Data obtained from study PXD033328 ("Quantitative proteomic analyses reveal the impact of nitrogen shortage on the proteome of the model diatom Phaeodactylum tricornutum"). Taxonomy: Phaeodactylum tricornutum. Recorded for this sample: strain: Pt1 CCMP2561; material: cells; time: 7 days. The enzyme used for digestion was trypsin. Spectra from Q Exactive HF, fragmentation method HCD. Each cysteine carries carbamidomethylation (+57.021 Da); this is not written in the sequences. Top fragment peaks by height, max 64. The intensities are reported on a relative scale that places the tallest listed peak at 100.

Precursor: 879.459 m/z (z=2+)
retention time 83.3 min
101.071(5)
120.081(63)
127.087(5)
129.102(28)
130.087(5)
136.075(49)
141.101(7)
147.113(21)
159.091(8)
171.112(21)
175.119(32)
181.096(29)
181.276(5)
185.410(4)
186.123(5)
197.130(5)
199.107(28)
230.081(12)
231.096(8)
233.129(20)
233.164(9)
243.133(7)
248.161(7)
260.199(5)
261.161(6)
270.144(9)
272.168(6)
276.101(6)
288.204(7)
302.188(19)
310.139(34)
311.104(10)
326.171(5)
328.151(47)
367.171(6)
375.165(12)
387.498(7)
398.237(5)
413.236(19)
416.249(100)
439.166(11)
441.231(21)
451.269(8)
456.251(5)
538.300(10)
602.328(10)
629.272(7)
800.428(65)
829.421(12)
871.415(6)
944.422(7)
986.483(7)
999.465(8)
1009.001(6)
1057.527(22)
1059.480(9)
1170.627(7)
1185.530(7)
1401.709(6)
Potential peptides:
* LFPTEIAADPTWPATK, probability 99%
Mods: none
Chemical formula: C83H124N18O24
Monoisotopic mass: 1756.9036 Da
Matched intensity: 51%
Backbone bonds with an ion: 8 of 15
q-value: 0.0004
Source protein: Amine oxidase (PTTT1_LOCUS12272, A0A8J9X259)
Taxon: Phaeodactylum tricornutum
Observed mass: 1756.903 Da
Residues the ladder does not order: L1-F2, P3-I6, A8-D9, P10-T11, P13-A14
Fragment matches: imm. F (120.081) | y1-H2O (129.102) | y1-NH3 (130.087) | y1 (147.113) | imm. W (159.091) | a2 (233.164) | y2 (248.161) | b2 (261.161) | int PAT (270.144) | int PTE-H2O (310.139) | int PTE (328.151) | y4-H2O (398.237) | y4 (416.249) | int PTEI (441.231) | y5 (602.328) | y7 (800.428) | y9 (986.483) | y10 (1057.527)